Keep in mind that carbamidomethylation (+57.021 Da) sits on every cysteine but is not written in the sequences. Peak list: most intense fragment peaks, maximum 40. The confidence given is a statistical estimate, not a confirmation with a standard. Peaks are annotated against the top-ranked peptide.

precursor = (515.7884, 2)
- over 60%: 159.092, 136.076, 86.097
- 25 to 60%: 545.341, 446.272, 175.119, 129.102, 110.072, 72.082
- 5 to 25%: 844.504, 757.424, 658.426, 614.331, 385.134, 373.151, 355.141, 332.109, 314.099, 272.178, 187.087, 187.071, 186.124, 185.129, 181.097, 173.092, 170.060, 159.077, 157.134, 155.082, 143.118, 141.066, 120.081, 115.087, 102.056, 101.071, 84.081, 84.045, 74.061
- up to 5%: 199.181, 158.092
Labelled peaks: 175.119 = y1 +R; 446.272 = y4 +SAL; 545.341 = y5 +V; 658.426 = y6 +L; 844.504 = y7 +W; 187.071 = b2 +AD; 373.151 = b3 +W; 158.092 = y1-NH3; 355.141 = b3-H2O; 159.077 = a2; 157.134 = int AL-CO; 185.129 = int AL; 72.082 = V immonium; 86.097 = L/I immonium; 159.092 = W immonium
Best candidate: ADWLVSALR (secure)
PTMs: none | Calculated mass: 1029.5607 Da | Cleavages seen: 5 of 8 | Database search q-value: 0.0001 | Organism: Myxococcus xanthus

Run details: The sample comes from Myxococcus xanthus DK 1622. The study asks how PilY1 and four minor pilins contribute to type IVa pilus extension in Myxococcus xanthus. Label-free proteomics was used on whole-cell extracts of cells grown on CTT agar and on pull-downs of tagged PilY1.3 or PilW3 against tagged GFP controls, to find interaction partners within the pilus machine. Sample conditions: strain: DK1622 derivative. Proteolysis: trypsin. Run on Q Exactive.